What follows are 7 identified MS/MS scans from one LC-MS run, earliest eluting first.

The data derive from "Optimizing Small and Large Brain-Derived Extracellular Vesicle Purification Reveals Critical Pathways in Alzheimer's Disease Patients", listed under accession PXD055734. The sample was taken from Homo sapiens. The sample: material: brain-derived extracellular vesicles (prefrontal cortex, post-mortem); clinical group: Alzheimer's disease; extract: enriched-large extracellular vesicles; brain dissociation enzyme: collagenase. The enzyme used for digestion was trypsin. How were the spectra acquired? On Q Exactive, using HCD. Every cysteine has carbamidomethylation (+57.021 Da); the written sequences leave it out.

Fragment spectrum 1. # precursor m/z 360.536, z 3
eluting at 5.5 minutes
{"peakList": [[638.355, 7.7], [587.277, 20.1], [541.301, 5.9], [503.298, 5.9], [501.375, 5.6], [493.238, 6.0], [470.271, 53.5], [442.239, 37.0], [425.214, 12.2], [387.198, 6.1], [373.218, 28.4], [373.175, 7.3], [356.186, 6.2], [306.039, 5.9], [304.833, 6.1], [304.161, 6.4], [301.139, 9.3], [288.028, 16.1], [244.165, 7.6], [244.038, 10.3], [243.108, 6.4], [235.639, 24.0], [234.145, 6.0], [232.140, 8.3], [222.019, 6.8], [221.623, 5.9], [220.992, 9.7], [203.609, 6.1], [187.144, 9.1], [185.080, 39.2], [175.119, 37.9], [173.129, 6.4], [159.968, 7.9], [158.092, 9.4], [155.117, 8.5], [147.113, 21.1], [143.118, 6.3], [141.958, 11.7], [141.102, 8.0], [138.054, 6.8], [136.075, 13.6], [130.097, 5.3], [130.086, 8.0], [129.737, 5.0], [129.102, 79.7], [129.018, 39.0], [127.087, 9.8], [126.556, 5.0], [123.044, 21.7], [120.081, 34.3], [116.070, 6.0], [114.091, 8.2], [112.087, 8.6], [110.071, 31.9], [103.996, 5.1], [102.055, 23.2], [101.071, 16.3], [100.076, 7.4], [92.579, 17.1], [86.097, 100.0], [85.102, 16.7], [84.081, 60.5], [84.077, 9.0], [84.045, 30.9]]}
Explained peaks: 175.119 = y1+ +R | 373.218 = y3+ +PT | 470.271 = y4+ +P | 235.639 = y4++ | 541.301 = y5+ +A | 638.355 = y6+ +P | 442.239 = b5+ | 221.623 = b5++ | 158.092 = y1-NH3+ | 425.214 = b5-NH3+ | 243.108 = int GGQ | 84.045 = imm(Q-NH3) | 84.081 = imm(K-NH3) | 101.071 = imm(Q) | 112.087 = imm(R-NH3)
Match: KGGQAPAPPTR, probability 0.99
Mods: none; Share of listed intensity explained: 32%; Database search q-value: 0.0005; Protein's organism: Homo sapiens

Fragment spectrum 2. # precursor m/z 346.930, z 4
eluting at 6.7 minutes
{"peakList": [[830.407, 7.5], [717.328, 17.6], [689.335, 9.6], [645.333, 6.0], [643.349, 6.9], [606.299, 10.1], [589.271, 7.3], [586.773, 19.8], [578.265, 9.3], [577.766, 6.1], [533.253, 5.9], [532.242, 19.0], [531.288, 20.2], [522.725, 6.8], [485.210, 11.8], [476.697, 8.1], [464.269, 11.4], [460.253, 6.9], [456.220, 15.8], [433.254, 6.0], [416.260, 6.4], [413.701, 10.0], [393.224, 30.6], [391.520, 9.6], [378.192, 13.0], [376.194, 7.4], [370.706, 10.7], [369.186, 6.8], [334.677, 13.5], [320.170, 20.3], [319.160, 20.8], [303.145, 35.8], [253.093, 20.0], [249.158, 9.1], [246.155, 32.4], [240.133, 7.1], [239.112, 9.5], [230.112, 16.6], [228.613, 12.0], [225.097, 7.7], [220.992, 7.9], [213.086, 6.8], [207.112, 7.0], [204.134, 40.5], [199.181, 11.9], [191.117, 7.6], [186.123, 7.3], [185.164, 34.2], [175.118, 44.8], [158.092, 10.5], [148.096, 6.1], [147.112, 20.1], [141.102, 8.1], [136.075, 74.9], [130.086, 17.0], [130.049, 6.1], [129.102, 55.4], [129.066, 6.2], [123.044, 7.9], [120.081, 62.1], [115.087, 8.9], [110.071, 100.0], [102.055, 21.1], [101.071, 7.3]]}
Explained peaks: 147.112 = y1+ +K | 204.134 = y2+ +G | 319.160 = y3+ +D | 456.220 = y4+ +H | 228.613 = y4++ | 586.773 = y10++ | 391.520 = y10+++ | 129.102 = y1-H2O+ | 130.086 = y1-NH3+ | 186.123 = y2-H2O+ | 577.766 = y10-H2O++ | 578.265 = y10-NH3++ | 185.164 = a2+ | 369.186 = int RPD | 433.254 = int LYR | 101.071 = imm(Q) | 110.071 = imm(H) | 136.075 = imm(Y)
Match: VLYRPDGQHDGK, probability 0.90
Mods: none; Share of listed intensity explained: 42%; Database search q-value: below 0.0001; Protein's organism: Homo sapiens

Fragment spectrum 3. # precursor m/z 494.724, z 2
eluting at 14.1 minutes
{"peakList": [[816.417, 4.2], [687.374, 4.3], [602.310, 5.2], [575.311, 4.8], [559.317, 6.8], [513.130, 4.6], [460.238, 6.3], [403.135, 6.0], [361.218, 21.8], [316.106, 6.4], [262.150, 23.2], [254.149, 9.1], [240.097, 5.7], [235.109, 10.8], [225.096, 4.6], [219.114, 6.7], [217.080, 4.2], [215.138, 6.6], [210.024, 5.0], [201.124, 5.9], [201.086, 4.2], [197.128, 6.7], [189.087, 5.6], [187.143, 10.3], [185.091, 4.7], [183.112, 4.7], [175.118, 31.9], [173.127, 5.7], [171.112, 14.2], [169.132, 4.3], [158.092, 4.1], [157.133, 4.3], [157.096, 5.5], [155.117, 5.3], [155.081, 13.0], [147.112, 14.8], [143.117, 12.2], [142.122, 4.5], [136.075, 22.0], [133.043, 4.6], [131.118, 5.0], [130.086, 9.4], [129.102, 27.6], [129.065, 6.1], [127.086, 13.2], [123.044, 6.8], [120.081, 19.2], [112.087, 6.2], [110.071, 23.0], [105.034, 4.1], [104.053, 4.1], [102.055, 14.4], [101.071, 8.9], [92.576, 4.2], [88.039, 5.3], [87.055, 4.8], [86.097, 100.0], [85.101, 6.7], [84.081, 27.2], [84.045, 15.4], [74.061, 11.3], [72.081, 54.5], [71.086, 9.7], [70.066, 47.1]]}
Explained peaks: 316.106 = y2+ +HC | 403.135 = y3+ +S | 215.138 = b2+ +LT | 197.128 = b2-H2O+ | 187.143 = a2+ | 74.061 = imm(T) | 84.045 = imm(E-H2O) | 86.097 = imm(L/I) | 102.055 = imm(E) | 110.071 = imm(H) | 133.043 = imm(C(cam))
Match: LTELESHC, probability 0.90
Mods: only the fixed ones; Share of listed intensity explained: 27%; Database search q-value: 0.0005; Protein's organism: Homo sapiens

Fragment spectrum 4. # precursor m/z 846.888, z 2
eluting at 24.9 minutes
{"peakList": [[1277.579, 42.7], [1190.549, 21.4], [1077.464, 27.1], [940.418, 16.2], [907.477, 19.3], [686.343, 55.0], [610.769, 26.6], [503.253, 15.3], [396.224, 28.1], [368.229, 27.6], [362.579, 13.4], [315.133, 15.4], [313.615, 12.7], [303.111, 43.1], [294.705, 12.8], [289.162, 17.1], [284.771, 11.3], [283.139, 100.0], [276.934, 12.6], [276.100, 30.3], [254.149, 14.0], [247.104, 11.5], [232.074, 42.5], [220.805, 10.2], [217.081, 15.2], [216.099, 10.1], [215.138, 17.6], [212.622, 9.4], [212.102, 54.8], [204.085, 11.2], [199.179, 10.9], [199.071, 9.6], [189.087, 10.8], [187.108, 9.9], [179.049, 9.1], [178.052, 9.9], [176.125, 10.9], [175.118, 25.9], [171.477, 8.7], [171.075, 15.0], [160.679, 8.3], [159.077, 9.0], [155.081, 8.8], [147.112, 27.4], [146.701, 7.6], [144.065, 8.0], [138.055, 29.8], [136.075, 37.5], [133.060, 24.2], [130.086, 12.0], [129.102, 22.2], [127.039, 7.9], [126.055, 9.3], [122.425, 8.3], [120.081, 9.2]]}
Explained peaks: 147.112 = y1+ +K | 1077.464 = y9+ | 1190.549 = y10+ +I | 232.074 = b2+ +AC | 303.111 = b3+ +A | 1277.579 = b11+ | 129.102 = y1-H2O+ | 130.086 = y1-NH3+
Match: ACALSIEESCRPGDK, probability 0.90
Mods: only the fixed ones; Share of listed intensity explained: 22%; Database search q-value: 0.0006; Protein's organism: Homo sapiens

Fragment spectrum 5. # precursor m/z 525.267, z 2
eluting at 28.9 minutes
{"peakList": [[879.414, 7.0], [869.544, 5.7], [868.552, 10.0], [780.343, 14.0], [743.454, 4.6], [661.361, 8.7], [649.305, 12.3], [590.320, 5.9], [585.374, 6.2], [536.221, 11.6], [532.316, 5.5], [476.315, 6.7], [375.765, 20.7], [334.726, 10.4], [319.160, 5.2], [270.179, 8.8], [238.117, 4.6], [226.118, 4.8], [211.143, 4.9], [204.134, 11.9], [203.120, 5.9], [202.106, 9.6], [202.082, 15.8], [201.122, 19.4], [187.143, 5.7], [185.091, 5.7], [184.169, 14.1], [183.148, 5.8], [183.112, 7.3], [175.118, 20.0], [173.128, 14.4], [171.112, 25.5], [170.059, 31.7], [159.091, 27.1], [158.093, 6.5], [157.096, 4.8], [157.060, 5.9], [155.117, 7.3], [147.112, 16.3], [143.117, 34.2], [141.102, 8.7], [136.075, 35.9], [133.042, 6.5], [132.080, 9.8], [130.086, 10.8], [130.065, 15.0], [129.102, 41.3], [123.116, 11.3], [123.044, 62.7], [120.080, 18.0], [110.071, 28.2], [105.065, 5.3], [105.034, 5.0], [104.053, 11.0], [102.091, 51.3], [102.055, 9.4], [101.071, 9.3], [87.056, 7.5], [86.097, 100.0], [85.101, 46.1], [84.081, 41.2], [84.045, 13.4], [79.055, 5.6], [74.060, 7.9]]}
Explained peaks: 175.118 = y1+ +R | 536.221 = y4+ +SCN | 649.305 = y5+ +I | 780.343 = y6+ +M | 879.414 = y7+ +V | 171.112 = b2+ +AV | 270.179 = b3+ +V | 158.093 = y1-NH3+ | 143.117 = a2+ | 86.097 = imm(L/I) | 87.056 = imm(N) | 104.053 = imm(M) | 133.042 = imm(C(cam))
Match: AVVMISCNR, probability 0.99
Mods: only the fixed ones; Share of listed intensity explained: 26%; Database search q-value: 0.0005; Protein's organism: Homo sapiens

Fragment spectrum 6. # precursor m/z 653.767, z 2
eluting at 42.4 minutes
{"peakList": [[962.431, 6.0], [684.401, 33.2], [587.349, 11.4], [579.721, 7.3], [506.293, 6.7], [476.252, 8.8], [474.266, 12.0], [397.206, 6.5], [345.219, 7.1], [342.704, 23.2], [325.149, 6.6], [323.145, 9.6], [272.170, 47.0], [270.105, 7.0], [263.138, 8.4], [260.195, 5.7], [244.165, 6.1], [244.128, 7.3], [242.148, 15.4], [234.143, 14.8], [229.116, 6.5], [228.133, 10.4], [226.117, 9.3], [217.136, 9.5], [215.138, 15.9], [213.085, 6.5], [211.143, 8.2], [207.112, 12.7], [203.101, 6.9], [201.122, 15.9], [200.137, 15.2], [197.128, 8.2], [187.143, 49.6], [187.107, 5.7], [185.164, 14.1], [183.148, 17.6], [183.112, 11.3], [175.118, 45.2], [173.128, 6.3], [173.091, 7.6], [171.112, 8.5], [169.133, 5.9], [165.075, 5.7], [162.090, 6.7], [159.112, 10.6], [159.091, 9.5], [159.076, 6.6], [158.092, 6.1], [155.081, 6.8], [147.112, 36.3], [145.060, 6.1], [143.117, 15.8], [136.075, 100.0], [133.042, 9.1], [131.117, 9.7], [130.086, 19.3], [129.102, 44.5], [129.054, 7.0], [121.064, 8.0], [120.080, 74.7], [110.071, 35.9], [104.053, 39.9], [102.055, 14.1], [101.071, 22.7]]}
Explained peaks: 147.112 = y1+ +K | 234.143 = y2+ +S | 397.206 = y3+ +Y | 129.102 = y1-H2O+ | 130.086 = y1-NH3+ | 104.053 = imm(M) | 120.080 = imm(F) | 136.075 = imm(Y)
Match: [+42.0106]-GDMTNSDFYSK, probability 0.90
Mods: acetylation on the N-terminus; Share of listed intensity explained: 32%; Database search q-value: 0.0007; Protein's organism: Homo sapiens

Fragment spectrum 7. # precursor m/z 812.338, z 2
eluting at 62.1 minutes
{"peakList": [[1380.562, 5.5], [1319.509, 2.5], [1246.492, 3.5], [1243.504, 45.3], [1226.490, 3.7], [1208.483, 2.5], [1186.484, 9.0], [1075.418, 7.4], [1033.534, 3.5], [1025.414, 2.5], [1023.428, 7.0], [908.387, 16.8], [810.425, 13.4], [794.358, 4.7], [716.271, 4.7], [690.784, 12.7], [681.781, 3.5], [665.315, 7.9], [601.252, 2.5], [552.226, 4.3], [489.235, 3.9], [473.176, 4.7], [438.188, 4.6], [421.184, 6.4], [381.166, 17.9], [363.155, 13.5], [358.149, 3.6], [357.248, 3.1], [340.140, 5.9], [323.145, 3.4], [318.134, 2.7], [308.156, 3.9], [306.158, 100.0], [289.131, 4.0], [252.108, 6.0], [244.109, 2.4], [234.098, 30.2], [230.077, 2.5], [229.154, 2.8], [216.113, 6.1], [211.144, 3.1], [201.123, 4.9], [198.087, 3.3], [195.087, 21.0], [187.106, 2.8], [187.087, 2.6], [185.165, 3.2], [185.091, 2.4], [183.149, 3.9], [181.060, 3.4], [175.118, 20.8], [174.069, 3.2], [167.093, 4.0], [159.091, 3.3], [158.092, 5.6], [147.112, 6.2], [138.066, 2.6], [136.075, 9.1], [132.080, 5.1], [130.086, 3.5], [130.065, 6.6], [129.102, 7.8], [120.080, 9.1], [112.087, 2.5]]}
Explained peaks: 175.118 = y1+ +R | 306.158 = y2+ +M | 421.184 = y3+ +D | 552.226 = y4+ +M | 665.315 = y5+ +L | 794.358 = y6+ +E | 908.387 = y7+ +N | 1023.428 = y8+ +D | 1186.484 = y9+ +Y | 1243.504 = y10+ +G | 1380.562 = y11+ +H | 690.784 = y11++ | 244.109 = b2+ +GW | 381.166 = b3+ +H | 438.188 = b4+ +G | 601.252 = b5+ +Y | 716.271 = b6+ +D | 158.092 = y1-NH3+ | 289.131 = y2-NH3+ | 1226.490 = y10-NH3+ | 681.781 = y11-H2O++ | 363.155 = b3-H2O+ | 216.113 = a2+ | 167.093 = int HG-CO | 195.087 = int HG | 230.077 = int DN | 358.149 = int HGY | 473.176 = int HGYD | 112.087 = imm(R-NH3) | 136.075 = imm(Y) | 159.091 = imm(W)
Match: GWHGYDNELMDMR, probability 0.99
Mods: none; Share of listed intensity explained: 68%; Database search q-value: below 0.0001; Protein's organism: Homo sapiens